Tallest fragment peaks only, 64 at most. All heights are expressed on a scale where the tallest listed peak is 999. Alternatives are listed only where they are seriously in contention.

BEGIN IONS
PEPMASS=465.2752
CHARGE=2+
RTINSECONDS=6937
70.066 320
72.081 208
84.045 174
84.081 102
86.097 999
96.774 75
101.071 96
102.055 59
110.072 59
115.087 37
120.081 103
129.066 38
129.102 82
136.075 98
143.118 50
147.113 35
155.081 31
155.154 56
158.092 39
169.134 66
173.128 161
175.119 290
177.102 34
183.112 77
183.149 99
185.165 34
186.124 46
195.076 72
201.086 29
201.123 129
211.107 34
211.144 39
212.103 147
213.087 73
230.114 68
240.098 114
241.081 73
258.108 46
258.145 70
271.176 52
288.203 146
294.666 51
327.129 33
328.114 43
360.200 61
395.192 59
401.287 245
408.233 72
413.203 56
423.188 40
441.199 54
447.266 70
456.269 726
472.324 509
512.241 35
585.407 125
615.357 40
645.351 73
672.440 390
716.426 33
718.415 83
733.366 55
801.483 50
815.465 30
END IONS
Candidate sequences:
#1 QESLALLR: high, 99%
Elemental formula: C40H72N12O13 | Calculated monoisotopic mass: 928.5342 Da | Error: +1.8 ppm | Bonds covered: 7 of 7
Identified fragments:
imm. E-H2O: 84.045
imm. L/I: 86.097
a(1): 101.071
imm. E: 102.055
y(1)-NH3: 158.092
int SL-CO: 173.128
y(1): 175.119
int SL-H2O: 183.112
int SL: 201.123
a(2): 230.114
b(2)-H2O: 240.098
b(2)-NH3: 241.081
b(2): 258.108
y(2)-NH3: 271.176
y(2): 288.203
b(3)-H2O: 327.129
b(3)-NH3: 328.114
y(3): 401.287
b(4)-NH3: 441.199
precursor-H2O^2: 456.269
y(4): 472.324
y(5): 585.407
y(6): 672.440
y(7): 801.483

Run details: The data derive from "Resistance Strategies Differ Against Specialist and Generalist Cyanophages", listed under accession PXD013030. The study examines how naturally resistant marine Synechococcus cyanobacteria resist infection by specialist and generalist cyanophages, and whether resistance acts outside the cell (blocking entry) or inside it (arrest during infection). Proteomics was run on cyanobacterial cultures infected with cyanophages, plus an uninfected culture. The proteins had been digested by trypsin. Instrument: Q Exactive, HCD.